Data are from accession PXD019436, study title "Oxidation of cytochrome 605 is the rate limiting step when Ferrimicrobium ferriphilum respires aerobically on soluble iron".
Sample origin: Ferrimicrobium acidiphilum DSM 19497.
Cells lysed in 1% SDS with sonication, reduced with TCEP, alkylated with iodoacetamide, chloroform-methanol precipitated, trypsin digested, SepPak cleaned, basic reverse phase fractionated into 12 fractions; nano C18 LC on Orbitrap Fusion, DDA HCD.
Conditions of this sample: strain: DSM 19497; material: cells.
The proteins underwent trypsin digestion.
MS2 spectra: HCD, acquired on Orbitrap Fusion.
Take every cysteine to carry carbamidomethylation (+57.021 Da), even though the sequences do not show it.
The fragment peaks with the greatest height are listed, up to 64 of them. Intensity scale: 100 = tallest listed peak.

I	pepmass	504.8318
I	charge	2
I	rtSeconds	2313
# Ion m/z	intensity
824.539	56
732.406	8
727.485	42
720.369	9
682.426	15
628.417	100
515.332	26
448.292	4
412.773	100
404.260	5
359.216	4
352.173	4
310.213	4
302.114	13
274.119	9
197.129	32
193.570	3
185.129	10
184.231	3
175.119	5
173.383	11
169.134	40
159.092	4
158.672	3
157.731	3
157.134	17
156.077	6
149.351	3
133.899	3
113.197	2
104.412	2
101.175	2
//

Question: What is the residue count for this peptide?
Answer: 9 residues.

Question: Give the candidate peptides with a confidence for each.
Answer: LAPVINLLR
How sure: almost certain, 99%

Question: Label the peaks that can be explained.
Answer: a2 157.134; internal PV-CO 169.134; y1 175.119; b2 185.129; internal PV 197.129; internal PVI 310.213; y7-NH3²⁺ 404.260; y7²⁺ 412.773; y8²⁺ 448.292; y4 515.332; y5 628.417; y6 727.485; y7 824.539

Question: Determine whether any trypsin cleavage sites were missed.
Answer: Count: 0.

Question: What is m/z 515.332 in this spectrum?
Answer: The peak at m/z 515.332 is the ion y4, which here means the last 4 residues (NLLR), charge 1+.

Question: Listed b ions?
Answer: b2.

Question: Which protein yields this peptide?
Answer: UDP-N-acetylglucosamine 2-epimerase (non-hydrolyzing) (mnaA, A0A0D8FQX2), residues 18 to 26.